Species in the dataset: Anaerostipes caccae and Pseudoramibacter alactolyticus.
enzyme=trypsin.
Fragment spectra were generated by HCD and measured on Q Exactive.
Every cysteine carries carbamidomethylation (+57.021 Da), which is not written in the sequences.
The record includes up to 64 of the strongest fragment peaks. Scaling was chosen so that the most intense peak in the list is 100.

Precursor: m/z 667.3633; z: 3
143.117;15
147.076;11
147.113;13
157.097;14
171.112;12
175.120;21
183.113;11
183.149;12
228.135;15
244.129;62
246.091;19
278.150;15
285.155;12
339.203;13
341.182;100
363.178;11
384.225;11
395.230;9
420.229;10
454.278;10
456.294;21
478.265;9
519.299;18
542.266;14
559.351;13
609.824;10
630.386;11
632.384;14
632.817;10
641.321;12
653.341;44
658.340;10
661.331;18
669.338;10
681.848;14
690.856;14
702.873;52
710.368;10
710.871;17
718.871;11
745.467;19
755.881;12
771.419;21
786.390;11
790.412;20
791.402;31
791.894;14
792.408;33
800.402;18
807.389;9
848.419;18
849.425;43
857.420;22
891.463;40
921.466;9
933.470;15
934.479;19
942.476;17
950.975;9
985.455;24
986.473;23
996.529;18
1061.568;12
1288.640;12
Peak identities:
  147.11 y1
  559.35 y5
  630.39 y6
  790.41 y7
  891.46 y8
  1061.57 y10
  771.42 b8
  996.53 b11
Sequences that fit:
1. KVAVVGCGPAGITCAGELIK: good, 90%
Formula: C86H150N24O26S2
Intensity explained: 12%
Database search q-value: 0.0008
Protein's organism: Anaerostipes caccae
Order not fixed by the main ion series: K1-G8, P9-A10, G16-I19